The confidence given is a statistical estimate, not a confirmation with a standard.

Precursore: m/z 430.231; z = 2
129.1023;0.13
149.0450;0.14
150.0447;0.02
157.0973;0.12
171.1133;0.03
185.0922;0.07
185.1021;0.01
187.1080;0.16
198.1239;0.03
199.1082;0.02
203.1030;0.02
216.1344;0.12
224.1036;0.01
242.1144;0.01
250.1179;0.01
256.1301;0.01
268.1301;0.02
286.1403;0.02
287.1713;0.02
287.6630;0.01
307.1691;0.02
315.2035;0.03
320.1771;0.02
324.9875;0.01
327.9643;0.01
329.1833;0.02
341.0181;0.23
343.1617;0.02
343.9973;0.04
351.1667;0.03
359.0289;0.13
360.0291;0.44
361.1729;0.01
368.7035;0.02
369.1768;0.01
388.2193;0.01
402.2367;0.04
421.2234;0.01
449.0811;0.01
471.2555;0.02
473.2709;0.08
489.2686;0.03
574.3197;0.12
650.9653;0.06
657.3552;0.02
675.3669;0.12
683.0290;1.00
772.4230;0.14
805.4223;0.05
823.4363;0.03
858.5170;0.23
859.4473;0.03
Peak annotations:
- y(2)+ +PA, 187.1080
- y(3)+ +K, 315.2035
- y(4)+ +S, 402.2367
- y(5)+ +A, 473.2709
- y(6)+ +T, 574.3197
- y(6)++, 287.6630
- y(7)+ +T, 675.3669
- y(8)+ +P, 772.4230
- b(2)+ +SP, 185.0922
- b(3)+ +T, 286.1403
- y(7)-H2O+, 657.3552
- y(7)-H2O++, 329.1833
- b(3)-H2O+, 268.1301
- b(4)-H2O+, 369.1768
- a(2)+, 157.0973
- p-H2O++, 421.2234
- p+, 859.4473
- internal ASK, 287.1713
- internal TTAS, 361.1729
- internal TASK, 388.2193
Candidate: SPTTASKPA (99%)
Theoretical neutral mass: 858.4447 Da | Bond coverage: 7 of 8 | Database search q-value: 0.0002 | Protein: Zinc finger and BTB domain-containing protein 11 (ZBTB11, O95625) | Species: Homo sapiens | Observed mass: 858.447 Da

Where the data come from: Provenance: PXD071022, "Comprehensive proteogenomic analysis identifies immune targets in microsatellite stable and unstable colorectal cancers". Sample source (organism): Homo sapiens. The sample: material: primary tumor tissue (large intestine); clinical group: mucinous adenocarcinoma; extract: HLA class I peptides (W6/32 immunoprecipitation). The peptides were measured without protease digestion. Measured on Orbitrap Ascend.